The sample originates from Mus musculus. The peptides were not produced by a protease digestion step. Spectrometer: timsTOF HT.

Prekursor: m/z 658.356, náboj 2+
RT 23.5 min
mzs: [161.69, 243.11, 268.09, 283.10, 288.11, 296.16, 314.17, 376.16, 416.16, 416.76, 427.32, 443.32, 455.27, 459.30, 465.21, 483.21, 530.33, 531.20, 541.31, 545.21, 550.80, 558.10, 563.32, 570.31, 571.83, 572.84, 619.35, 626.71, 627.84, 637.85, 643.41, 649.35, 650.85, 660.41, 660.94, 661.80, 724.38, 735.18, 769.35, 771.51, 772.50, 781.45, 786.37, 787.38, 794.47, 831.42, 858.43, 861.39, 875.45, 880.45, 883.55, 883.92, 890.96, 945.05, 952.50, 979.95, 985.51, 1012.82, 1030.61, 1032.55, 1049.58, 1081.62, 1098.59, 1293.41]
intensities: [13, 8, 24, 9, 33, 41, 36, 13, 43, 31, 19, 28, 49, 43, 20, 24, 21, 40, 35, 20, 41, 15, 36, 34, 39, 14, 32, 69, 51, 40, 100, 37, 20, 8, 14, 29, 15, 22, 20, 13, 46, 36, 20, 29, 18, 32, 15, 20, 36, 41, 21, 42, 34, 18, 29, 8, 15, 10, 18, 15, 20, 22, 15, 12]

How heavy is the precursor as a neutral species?
Neutral mass = 2 × (m/z − 1.00728) = 1314.697 Da.

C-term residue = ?
Alanine (A)

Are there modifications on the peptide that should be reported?
Yes, the peptide is modified: acetylation on the N-terminus.

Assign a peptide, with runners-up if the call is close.
[+42.0106]-MNQEKLAKLQA
How sure: 99%

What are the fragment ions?
314.17: y3-NH3 | 416.16: b3 | 459.30: y4 | 530.33: y5 | 545.21: b4 | 563.32: y10-NH3²⁺ | 571.83: y10²⁺ | 643.41: y6 | 649.35: precursor-H2O²⁺ | 769.35: b6-NH3 | 771.51: y7 | 985.51: b8 | 1098.59: b9